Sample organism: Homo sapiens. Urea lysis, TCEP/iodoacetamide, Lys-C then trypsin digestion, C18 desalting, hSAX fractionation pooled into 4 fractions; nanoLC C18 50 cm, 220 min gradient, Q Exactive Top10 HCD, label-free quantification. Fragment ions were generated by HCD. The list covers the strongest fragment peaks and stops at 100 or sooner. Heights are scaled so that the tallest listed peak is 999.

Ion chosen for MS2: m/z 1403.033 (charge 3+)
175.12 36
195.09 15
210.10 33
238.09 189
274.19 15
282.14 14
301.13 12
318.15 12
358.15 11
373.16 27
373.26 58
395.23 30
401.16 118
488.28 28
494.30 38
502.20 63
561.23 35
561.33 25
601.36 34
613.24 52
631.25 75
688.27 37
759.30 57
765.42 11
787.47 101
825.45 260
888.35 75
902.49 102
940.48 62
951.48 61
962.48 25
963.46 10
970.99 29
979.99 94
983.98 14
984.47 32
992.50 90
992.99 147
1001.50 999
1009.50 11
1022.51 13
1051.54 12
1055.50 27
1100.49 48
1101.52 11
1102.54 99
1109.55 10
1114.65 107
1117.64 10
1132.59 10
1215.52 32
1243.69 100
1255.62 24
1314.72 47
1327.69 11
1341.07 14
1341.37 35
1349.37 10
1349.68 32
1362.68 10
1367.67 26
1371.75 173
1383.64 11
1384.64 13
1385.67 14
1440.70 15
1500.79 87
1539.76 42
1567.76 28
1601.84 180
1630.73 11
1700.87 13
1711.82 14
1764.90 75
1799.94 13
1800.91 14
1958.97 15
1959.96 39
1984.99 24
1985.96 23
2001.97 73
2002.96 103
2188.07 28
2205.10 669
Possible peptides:
* [Acetyl]-IFRPDNFVFGQSGAGNNWAKGHYTEGAELVDSVLDVVR - fairly confident, 90%
Matched intensity: 25%
Bond coverage: 16 of 37
Neutral mass: 4206.077 Da
Labelled peaks: y15+ (1601.84); y13+ (1371.75); y10+ (1114.65); y8+ (902.49); y7+ (787.47); y11+ (1243.69); y18++ (979.99); y14+ (1500.79); y16+ (1764.90); y17++ (951.48); y3+ (373.26); y12+ (1314.72); y1+ (175.12); y5+ (601.36); y18-H2O++ (970.99); y4+ (488.28); y2+ (274.19); y18+ (1958.97); internal-GHY (358.15)